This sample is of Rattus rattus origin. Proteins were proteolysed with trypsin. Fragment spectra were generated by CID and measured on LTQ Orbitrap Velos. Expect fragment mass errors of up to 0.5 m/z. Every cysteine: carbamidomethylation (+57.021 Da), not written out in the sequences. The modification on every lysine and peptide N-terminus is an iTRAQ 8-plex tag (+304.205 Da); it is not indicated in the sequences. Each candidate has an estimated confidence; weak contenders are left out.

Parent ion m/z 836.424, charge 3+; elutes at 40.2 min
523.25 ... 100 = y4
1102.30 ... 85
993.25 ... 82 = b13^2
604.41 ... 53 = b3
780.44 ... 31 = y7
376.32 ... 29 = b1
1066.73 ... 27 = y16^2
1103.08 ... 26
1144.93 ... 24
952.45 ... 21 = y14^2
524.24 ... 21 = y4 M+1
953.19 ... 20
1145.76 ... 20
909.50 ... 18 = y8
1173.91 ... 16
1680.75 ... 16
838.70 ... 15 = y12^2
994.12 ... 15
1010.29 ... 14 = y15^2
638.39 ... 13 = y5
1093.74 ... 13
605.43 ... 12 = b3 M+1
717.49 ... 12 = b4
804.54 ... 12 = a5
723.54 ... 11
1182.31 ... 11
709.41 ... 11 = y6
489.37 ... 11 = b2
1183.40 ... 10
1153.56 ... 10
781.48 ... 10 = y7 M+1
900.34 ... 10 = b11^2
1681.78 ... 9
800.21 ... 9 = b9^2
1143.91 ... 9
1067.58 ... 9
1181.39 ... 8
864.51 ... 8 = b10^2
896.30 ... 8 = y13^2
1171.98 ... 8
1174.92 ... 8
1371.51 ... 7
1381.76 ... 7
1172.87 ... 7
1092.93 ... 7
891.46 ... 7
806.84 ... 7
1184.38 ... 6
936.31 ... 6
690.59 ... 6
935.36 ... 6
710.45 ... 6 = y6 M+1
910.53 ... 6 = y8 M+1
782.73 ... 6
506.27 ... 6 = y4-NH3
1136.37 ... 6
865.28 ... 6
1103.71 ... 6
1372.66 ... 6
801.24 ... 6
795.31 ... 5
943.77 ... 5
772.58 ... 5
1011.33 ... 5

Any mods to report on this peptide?
No, there is none to report.

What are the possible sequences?
ALDLDSSCKEAADGYQR (confident)